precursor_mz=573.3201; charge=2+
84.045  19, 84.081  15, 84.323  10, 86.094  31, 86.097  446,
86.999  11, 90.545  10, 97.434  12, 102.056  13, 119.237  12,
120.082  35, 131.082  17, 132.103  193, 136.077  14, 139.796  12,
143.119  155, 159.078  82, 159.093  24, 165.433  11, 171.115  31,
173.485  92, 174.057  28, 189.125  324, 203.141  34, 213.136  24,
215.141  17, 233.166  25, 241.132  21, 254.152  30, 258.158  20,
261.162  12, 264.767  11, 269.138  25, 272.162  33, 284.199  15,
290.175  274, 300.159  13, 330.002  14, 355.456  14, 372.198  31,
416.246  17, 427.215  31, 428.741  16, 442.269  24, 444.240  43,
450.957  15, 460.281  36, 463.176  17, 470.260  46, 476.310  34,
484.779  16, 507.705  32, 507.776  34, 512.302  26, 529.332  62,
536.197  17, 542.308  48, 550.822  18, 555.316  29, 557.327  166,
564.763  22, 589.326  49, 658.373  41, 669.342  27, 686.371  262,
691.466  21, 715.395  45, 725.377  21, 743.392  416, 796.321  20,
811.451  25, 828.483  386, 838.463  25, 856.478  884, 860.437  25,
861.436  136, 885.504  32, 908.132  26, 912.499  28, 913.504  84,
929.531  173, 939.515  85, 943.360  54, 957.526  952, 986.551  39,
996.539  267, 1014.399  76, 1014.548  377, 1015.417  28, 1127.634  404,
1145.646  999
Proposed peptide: RTWIEGLTGL - secure
Mods: none
Fragment assignments: 132.10 y1 +L, 189.13 y2 +G, 290.18 y3 +T, 460.28 y5 +GL, 589.33 y6 +E, 258.16 b2 +RT, 444.24 b3 +W, 557.33 b4 +I, 686.37 b5 +E, 743.39 b6 +G, 372.20 b6^2, 856.48 b7 +L, 428.74 b7^2, 957.53 b8 +T, 1014.55 b9 +G, 507.78 b9^2, 171.12 y2-H2O, 272.16 y3-H2O, 442.27 y5-H2O, 241.13 b2-NH3, 427.22 b3-NH3, 669.34 b5-NH3, 725.38 b6-H2O, 838.46 b7-H2O, 939.52 b8-H2O, 470.26 b8-H2O^2, 996.54 b9-H2O, 416.25 a3, 529.33 a4, 658.37 a5, 715.40 a6, 828.48 a7, 929.53 a8, 986.55 a9, 1145.65 precursor, 131.08 int. TG-CO, 159.08 int. TG, 215.14 int. LT, 300.16 int. IEG, 84.05 imm(E-H2O), 86.10 imm(L/I), 102.06 imm(E), 159.09 imm(W)

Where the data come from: Biological source: Homo sapiens. Peptides analyzed as is, no protease digest. Data were collected on Orbitrap Fusion.